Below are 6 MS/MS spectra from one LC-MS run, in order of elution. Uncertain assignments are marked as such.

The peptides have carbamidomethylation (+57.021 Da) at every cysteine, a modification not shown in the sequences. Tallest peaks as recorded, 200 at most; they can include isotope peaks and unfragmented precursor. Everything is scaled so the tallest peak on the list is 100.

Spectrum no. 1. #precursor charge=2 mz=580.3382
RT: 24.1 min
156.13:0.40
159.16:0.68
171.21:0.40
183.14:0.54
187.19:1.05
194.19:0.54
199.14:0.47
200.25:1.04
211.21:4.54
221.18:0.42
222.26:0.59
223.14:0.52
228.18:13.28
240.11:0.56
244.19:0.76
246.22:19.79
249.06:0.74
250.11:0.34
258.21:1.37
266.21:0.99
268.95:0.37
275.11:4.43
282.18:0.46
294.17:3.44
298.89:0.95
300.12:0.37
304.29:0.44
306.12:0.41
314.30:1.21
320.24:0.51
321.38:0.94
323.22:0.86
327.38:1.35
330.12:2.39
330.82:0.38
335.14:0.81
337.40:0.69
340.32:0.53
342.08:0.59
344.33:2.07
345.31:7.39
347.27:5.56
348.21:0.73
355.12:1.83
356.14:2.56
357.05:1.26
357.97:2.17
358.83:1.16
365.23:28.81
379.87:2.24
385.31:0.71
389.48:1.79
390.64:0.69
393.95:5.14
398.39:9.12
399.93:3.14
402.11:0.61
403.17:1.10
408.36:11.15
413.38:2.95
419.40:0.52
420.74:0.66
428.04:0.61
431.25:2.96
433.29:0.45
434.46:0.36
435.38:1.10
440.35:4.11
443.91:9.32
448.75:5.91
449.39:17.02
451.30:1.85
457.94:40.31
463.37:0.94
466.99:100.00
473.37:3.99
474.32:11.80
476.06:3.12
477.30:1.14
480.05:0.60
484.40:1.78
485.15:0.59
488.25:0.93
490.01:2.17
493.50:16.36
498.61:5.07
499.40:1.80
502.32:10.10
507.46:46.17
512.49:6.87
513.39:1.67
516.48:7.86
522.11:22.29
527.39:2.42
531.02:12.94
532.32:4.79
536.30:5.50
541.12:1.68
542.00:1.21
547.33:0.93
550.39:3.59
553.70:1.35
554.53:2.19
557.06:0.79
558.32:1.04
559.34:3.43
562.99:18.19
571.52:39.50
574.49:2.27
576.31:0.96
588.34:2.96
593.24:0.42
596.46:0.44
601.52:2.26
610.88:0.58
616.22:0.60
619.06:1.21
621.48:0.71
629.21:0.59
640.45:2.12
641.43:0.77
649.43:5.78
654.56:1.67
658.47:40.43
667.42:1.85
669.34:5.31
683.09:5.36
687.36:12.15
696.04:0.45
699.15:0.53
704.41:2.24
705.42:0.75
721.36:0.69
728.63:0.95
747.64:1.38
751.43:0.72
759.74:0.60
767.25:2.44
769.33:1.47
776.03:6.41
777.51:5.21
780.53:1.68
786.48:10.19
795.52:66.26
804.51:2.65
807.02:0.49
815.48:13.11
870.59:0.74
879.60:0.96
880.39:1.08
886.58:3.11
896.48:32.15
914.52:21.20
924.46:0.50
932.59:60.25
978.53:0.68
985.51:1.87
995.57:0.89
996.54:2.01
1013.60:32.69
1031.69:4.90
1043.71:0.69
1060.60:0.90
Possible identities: no peptide assigned

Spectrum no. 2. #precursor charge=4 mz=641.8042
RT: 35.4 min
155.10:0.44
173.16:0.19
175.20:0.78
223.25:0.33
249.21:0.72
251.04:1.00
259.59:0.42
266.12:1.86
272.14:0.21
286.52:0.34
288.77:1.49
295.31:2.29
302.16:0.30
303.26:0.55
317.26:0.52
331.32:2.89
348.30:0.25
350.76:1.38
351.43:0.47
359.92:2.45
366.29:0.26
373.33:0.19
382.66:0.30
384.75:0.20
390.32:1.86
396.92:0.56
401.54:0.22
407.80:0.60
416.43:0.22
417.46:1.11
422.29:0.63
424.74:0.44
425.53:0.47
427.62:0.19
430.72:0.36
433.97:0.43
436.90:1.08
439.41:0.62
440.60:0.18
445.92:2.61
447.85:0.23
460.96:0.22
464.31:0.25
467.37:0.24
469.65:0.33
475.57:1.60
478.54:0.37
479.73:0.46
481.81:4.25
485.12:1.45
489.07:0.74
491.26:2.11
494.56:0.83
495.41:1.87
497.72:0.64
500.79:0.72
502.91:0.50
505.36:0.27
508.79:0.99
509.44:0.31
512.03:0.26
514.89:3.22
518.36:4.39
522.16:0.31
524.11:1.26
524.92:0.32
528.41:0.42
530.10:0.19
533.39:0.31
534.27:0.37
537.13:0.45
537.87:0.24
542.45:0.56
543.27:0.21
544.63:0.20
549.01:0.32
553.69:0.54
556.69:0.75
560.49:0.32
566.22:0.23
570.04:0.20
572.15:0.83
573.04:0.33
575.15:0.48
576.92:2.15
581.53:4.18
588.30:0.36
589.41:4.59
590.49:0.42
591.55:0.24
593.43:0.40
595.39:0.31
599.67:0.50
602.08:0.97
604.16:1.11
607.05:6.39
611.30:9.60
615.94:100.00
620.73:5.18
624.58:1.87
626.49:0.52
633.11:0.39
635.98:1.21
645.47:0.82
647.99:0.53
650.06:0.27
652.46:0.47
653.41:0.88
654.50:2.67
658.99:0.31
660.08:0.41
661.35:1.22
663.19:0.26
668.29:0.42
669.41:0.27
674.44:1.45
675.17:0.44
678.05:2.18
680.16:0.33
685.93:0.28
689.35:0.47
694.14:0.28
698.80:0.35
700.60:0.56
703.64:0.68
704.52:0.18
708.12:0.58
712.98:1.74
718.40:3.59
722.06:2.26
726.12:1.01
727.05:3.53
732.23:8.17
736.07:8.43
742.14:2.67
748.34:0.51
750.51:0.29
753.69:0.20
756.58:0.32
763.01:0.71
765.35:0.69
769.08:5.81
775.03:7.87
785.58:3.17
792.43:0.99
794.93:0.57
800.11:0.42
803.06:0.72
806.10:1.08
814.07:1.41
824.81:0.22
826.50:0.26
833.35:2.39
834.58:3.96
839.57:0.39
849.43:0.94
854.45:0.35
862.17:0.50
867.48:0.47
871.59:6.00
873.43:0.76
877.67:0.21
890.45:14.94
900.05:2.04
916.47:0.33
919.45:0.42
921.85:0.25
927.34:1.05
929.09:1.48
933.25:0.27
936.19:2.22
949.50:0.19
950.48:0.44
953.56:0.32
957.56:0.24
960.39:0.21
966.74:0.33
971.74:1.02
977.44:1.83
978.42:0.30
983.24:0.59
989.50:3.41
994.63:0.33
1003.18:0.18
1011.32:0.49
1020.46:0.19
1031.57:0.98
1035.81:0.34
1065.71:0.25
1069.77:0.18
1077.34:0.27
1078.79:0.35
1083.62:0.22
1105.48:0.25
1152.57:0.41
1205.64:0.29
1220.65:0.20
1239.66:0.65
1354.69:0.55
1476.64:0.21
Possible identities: unassigned

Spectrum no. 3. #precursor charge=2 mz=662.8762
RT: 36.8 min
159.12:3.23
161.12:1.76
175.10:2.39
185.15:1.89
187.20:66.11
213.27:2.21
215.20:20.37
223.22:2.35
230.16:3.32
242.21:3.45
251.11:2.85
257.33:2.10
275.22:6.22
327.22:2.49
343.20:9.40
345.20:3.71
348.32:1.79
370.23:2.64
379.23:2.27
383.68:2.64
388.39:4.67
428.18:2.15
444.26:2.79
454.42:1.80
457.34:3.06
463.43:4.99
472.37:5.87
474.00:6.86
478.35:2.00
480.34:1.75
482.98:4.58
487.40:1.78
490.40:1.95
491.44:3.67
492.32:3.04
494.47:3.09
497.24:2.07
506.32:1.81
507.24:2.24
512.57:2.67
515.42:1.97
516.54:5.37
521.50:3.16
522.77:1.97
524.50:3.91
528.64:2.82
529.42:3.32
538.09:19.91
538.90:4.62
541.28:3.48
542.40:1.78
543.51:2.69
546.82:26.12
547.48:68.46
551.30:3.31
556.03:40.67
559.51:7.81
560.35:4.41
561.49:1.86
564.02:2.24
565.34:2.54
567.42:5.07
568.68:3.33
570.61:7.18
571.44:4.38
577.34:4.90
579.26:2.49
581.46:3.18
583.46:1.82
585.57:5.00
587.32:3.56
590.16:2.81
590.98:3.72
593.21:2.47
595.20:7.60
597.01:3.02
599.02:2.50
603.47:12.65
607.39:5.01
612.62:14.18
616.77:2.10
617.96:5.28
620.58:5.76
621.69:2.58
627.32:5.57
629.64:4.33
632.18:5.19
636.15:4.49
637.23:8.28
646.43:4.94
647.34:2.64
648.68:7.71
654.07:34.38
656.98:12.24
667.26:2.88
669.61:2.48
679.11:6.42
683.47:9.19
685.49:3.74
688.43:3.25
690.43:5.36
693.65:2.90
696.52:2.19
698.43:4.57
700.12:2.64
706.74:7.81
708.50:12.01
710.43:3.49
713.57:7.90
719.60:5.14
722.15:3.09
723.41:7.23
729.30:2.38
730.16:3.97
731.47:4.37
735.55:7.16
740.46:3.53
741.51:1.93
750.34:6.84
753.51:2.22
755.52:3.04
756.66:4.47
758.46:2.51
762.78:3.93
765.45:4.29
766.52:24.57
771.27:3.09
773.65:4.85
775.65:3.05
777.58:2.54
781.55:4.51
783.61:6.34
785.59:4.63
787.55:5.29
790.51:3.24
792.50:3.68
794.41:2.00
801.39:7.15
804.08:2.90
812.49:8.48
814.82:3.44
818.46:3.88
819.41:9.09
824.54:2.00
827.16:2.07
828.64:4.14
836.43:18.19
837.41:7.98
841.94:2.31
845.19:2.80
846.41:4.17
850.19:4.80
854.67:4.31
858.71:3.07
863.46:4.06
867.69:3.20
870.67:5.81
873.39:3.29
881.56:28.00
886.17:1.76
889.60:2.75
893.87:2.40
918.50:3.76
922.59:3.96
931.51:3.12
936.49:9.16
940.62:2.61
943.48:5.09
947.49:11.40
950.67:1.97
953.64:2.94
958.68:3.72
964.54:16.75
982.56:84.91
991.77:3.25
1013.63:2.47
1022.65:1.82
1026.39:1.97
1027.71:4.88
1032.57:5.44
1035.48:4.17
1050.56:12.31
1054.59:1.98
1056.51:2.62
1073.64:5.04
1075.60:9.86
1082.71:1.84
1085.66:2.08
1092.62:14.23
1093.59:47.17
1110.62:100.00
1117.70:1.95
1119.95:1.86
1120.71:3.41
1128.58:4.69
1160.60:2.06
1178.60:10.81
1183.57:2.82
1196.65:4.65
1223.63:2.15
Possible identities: unidentified

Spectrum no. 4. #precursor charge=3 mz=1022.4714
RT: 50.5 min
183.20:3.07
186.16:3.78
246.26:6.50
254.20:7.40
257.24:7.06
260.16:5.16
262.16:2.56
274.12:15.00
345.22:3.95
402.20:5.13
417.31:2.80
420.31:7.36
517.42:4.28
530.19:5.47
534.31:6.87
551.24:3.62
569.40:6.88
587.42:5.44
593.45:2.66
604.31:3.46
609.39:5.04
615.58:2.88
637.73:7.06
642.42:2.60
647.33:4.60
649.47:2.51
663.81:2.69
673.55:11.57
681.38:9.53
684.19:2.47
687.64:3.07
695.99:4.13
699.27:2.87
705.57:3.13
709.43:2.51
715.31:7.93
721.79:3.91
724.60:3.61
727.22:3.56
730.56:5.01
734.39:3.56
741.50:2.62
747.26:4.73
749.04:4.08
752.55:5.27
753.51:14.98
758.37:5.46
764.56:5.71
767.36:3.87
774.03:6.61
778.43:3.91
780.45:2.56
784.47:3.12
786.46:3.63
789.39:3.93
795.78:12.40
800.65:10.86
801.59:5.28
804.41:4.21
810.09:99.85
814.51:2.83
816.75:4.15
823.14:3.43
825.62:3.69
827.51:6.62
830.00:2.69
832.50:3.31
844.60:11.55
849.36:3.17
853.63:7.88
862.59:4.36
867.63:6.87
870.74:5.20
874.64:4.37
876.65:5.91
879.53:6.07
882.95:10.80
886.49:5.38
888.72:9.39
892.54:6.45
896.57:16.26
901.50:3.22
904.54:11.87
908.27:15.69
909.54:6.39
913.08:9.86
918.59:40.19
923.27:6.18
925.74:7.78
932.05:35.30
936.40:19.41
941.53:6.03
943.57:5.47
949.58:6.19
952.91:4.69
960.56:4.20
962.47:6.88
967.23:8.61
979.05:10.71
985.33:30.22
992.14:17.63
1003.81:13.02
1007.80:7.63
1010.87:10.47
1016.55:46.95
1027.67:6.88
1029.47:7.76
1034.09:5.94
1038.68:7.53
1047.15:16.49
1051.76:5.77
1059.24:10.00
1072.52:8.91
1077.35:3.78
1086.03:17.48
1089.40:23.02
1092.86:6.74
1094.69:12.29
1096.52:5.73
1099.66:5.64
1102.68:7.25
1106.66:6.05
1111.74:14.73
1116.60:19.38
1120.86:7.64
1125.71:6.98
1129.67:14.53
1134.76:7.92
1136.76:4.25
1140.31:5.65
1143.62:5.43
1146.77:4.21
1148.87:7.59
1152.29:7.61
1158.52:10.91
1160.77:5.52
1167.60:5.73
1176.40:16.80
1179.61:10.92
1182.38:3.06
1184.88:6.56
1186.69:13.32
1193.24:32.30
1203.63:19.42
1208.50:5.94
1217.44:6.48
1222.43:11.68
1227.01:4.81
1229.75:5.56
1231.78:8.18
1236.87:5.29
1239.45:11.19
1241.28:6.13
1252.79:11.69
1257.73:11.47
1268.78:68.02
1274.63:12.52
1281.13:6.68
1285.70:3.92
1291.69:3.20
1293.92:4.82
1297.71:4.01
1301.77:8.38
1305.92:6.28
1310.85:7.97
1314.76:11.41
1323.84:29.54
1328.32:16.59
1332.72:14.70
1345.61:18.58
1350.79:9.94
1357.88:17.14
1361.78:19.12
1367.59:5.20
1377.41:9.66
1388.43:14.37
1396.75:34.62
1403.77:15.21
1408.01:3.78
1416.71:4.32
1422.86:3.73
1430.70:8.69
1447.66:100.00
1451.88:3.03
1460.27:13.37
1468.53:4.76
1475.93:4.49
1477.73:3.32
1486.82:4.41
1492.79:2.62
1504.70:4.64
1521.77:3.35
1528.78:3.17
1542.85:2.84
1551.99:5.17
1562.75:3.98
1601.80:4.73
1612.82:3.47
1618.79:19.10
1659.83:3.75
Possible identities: unassigned

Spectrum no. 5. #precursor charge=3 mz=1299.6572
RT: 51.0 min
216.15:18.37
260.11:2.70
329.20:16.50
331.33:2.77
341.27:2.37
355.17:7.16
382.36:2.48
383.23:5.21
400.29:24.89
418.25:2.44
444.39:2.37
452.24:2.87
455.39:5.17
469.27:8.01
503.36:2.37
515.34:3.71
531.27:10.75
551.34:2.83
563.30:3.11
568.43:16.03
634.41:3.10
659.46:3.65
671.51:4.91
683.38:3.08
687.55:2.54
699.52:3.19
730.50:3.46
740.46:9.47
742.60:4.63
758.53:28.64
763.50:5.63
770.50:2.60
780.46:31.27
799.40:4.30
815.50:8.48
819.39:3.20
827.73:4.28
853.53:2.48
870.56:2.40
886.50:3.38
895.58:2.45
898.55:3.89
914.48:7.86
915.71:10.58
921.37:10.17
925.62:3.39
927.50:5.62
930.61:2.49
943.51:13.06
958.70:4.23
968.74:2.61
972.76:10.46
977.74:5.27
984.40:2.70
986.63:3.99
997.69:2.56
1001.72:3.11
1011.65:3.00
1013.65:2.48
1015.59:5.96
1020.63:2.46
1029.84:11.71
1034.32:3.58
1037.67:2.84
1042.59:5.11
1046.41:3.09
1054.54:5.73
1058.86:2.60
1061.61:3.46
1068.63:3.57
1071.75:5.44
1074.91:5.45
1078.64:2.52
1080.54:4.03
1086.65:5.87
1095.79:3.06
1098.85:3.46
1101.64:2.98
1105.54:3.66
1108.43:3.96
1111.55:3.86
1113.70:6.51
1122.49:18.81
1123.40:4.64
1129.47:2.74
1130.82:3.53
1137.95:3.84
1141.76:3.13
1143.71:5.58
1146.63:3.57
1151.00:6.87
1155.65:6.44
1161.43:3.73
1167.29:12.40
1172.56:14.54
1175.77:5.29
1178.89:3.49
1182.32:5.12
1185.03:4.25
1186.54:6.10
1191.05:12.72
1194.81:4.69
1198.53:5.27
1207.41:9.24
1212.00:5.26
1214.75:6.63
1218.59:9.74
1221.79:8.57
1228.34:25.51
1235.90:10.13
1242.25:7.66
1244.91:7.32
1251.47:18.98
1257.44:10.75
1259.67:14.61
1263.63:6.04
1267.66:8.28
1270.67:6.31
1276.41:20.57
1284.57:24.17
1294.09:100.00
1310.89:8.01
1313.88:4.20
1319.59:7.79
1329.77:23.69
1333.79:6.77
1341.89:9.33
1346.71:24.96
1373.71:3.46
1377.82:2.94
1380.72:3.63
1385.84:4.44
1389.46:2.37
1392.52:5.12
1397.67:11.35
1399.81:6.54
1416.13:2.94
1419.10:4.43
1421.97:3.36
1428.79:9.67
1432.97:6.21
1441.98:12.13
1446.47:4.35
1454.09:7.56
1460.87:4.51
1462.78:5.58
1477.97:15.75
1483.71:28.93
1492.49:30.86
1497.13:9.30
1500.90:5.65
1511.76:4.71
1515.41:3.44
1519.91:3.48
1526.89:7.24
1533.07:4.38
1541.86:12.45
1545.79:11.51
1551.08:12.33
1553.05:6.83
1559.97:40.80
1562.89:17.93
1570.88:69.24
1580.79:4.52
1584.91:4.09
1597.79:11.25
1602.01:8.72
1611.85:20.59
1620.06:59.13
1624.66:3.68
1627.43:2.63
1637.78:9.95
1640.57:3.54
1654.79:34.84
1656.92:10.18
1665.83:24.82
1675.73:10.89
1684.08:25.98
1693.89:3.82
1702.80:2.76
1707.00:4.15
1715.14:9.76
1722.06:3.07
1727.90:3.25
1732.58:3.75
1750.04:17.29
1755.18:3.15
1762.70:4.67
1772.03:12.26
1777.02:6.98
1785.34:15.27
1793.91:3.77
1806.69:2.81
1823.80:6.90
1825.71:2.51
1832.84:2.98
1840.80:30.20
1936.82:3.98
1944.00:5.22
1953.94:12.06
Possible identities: no reliable match

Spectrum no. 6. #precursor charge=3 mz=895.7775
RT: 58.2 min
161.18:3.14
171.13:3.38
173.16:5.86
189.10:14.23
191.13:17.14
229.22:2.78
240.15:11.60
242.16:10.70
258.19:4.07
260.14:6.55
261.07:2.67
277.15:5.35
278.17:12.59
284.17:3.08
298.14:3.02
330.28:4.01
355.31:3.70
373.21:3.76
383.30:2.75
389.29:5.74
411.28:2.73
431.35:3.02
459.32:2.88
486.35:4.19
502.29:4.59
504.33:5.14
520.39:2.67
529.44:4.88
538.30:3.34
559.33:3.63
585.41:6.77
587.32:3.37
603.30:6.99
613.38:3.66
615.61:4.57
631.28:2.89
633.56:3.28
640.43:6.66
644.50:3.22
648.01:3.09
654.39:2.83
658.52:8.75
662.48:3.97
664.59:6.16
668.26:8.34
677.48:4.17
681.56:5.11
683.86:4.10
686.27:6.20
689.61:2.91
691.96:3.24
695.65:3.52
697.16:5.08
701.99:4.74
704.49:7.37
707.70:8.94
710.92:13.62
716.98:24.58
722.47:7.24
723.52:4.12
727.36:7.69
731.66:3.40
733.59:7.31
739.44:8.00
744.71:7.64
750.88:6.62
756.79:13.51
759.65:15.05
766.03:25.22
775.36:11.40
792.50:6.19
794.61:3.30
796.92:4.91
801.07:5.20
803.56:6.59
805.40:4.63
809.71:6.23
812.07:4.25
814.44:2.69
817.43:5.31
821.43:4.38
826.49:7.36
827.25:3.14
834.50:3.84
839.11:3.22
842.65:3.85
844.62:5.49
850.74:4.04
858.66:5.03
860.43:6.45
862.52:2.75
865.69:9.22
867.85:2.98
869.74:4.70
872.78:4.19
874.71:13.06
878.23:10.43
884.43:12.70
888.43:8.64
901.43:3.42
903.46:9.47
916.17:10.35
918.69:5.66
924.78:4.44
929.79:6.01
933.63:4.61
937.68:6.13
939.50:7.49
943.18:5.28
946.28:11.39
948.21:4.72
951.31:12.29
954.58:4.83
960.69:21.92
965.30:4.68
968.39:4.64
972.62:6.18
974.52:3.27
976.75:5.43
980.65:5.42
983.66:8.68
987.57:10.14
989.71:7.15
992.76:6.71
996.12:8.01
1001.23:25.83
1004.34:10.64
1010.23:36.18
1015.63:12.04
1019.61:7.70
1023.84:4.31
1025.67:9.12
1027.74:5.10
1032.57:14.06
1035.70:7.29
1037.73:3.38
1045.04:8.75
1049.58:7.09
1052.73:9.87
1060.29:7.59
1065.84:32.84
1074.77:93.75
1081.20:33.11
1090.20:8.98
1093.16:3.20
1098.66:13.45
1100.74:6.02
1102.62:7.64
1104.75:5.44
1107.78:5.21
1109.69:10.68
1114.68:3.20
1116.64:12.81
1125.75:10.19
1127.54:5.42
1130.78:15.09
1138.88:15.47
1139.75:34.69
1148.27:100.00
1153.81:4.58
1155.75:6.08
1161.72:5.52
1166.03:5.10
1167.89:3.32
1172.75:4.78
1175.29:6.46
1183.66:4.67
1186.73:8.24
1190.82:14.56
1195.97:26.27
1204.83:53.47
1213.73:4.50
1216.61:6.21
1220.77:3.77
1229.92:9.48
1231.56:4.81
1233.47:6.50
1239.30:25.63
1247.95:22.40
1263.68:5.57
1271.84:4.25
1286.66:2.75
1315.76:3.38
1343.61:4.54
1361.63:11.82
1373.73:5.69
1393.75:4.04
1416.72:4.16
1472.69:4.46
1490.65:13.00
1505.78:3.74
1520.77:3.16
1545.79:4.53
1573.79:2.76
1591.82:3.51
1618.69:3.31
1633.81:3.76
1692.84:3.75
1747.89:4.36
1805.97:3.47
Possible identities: none found

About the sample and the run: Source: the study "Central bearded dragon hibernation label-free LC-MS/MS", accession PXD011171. The origin of the sample is Pogona vitticeps. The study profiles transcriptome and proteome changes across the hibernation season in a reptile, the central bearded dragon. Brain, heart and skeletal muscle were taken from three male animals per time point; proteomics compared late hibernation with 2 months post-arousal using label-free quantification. The proteins had been digested by trypsin. Mass spectrometer: Orbitrap Fusion Lumos. Low-resolution MS/MS; allow 0.5 m/z on fragment masses.